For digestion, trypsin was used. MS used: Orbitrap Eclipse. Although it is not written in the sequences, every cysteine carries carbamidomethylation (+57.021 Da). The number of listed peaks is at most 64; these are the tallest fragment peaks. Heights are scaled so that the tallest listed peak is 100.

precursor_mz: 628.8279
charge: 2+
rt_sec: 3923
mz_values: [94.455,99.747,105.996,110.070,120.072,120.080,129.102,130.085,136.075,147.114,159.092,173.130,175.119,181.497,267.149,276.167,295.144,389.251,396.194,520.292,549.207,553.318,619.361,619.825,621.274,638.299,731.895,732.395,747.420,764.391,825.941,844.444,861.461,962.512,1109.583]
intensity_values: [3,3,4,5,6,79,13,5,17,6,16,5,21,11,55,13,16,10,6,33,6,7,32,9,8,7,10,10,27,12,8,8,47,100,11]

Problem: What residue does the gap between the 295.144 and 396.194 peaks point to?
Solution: A gap of 101.050 fits threonine (T), residue mass 101.048.

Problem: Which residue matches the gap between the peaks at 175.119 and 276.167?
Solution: The distance between the peaks is 101.048, which fits the residue mass of threonine (T), 101.048.

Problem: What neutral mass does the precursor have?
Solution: The neutral mass is 1255.641 Da, from (m/z − 1.00728) × 2.

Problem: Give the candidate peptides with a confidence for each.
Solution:
  FFTNQVMITR: confident

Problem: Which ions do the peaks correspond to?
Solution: y1 = 175.119 | y2 = 276.167 | y3 = 389.251 | y4 = 520.292 | y5 = 619.361 | y6 = 747.420 | y7 = 861.461 | y8 = 962.512 | y9 = 1109.583 | b2 = 295.144 | b3 = 396.194 | b5 = 638.299 | y7-NH3 = 844.444 | b5-NH3 = 621.274 | a2 = 267.149 | precursor-H2O 2+ = 619.825 | immonium F = 120.080

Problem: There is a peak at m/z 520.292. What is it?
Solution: The signal at m/z 520.292 corresponds to y4, namely the last 4 residues (MITR), charge 1+.

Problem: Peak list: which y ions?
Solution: y1, y2, y3, y4, y5, y6, y7, y8 and y9.

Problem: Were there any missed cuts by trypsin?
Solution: Missed sites: 0.

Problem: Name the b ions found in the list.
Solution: b2, b3 and b5.